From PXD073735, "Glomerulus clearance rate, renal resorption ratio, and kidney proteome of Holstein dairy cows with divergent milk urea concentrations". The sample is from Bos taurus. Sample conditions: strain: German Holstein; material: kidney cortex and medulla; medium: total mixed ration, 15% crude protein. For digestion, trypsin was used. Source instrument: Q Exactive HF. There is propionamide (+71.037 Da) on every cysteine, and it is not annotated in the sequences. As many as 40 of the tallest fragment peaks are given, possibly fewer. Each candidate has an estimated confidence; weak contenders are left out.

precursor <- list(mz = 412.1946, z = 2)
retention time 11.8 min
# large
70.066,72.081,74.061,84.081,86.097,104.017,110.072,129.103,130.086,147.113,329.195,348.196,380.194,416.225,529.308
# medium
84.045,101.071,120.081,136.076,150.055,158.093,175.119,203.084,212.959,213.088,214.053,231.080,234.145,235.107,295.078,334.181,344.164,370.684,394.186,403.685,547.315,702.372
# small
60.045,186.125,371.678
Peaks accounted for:
175.119,y1+ +R
329.195,y3+ +PG
416.225,y4+ +S
529.308,y5+ +I
295.078,b2+ +M(ox)M(ox)
158.093,y1-NH3+
231.080,b2-CH4SO+
344.164,b3-CH4SO+
380.194,prec-CH4SO++
403.685,prec-NH3++
60.045,Imm-S
70.066,Imm-P
86.097,Imm-L/I
Best hit: M(ox)M(ox)ISPGR
Match confidence: 0.99
Modified residues: oxidation on M1 and oxidation on M2 | Calculated mass: 822.3728 Da | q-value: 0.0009 | Species: Bos taurus | Measured neutral mass: 822.375 Da